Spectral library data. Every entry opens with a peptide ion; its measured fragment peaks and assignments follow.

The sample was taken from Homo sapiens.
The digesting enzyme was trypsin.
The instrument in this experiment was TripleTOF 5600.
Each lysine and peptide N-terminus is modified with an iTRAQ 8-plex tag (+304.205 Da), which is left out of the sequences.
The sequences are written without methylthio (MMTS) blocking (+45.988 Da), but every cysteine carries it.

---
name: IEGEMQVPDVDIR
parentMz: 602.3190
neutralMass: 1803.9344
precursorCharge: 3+
Mz: [104.053,141.098,143.109,145.104,147.109,159.083,163.108,175.119,185.091,187.073,201.182,213.089,219.193,221.191,260.103,271.179,272.168,288.202,304.215,305.215,312.164,316.112,357.691,376.246,418.294,427.181,451.315,502.300,547.339,550.380,604.363,617.325,705.404,714.379,726.367,733.400,813.459,864.432,992.498,992.574]
abundance: [1392,1302,1266,1270,1016,507,569,2192,953,763,2013,1399,886,573,1106,823,506,10000,759,2006,507,491,569,706,5425,1344,2986,2249,2020,570,1404,886,1418,9951,506,5947,842,1619,2357,696]
ann: ["imm. M",null,null,null,null,null,null,"y1","int PD-CO","int EG",null,"int PD",null,null,null,"y2-NH3",null,"y2",null,"cleaved tag",null,"int EGE","y6 2+",null,"b1","int PDVD",null,"y4","b2",null,"b3","y5","a4","y6",null,"b4","y7","b5","b6",null]
Conf.: very strong